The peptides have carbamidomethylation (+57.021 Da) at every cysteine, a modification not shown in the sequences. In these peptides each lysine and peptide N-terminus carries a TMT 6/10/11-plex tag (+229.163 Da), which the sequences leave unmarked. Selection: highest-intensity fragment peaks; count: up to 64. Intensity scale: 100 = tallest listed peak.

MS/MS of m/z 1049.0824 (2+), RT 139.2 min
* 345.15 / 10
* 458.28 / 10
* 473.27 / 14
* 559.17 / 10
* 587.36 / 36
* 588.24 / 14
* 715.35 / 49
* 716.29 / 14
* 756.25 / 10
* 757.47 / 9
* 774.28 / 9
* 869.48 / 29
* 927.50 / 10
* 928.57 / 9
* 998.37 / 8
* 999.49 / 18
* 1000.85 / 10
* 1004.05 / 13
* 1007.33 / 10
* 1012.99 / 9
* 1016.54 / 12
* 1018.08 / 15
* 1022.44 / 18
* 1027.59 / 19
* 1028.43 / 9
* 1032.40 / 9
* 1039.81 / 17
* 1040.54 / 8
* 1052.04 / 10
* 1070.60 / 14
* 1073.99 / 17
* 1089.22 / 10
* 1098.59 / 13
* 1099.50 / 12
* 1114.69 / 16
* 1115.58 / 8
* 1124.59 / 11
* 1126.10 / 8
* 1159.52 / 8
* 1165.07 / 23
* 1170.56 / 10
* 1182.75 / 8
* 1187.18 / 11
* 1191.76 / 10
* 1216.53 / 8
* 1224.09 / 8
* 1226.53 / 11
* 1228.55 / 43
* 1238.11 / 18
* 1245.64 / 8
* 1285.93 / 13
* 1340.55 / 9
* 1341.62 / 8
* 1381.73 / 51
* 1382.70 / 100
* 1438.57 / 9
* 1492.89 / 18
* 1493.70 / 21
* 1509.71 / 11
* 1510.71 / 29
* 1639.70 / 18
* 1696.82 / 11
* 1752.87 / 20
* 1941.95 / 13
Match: no reliable match

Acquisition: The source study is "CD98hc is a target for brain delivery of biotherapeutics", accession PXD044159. Derived from Homo sapiens. Proteins were digested with trypsin. Spectra from Orbitrap Fusion, fragmentation method CID. Expect fragment mass errors of up to 0.5 m/z.